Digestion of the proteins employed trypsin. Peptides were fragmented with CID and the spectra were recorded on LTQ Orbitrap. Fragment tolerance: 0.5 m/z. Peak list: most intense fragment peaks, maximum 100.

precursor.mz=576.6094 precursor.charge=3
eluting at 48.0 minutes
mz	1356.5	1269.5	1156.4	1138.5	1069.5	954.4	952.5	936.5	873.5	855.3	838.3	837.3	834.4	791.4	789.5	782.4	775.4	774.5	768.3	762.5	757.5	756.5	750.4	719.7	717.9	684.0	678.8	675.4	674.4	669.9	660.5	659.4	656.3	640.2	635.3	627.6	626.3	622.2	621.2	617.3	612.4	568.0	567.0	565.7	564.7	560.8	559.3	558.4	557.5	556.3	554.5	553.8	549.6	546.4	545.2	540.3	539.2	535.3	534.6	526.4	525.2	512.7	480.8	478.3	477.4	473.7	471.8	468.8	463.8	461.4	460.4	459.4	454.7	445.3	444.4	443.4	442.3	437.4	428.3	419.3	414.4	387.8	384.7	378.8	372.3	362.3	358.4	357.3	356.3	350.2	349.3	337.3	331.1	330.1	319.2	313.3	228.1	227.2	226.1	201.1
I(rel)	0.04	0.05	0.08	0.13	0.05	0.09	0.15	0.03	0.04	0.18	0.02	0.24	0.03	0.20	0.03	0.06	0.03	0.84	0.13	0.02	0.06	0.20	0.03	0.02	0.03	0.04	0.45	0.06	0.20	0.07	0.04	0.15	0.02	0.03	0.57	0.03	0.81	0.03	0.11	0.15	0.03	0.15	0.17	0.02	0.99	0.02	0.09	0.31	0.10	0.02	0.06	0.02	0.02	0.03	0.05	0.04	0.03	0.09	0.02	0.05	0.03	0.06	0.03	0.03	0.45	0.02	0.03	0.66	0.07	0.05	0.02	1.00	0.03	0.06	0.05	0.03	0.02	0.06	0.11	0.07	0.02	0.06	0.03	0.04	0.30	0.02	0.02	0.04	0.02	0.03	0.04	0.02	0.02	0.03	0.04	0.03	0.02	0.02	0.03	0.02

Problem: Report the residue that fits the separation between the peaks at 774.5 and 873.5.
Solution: The peaks are 99.0 apart, matching valine (V) with residue mass 99.1.

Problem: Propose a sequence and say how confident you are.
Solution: M[Oxidation]TLYDQSVDSISPQK
Probability correct: 99%
Also possible: none

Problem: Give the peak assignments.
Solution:
362.3: b3
372.3: y3
387.8: y7^2+
428.3: b7^2+ or y8-H2O^2+
437.4: y8^2+
442.3: y4-NH3
459.4: y4
460.4: y4 iso1
468.8: b8-H2O^2+
477.4: b8^2+
480.8: y9^2+
525.2: b4
535.3: b9^2+
626.3: b11-H2O^2+
635.3: b11^2+
659.4: y6
660.5: y6 iso1
678.8: b12^2+
684.0: y12^2+
750.4: b6-H2O
756.5: y7-H2O
757.5: y7-H2O iso1
768.3: b6
774.5: y7
775.4: y7 iso1
791.4: b14^2+ or y14^2+
837.3: b7-H2O
838.3: b7-H2O iso1
855.3: b7
873.5: y8
936.5: b8-H2O
954.4: b8
1069.5: b9
1138.5: b10-H2O
1156.4: b10
1269.5: b11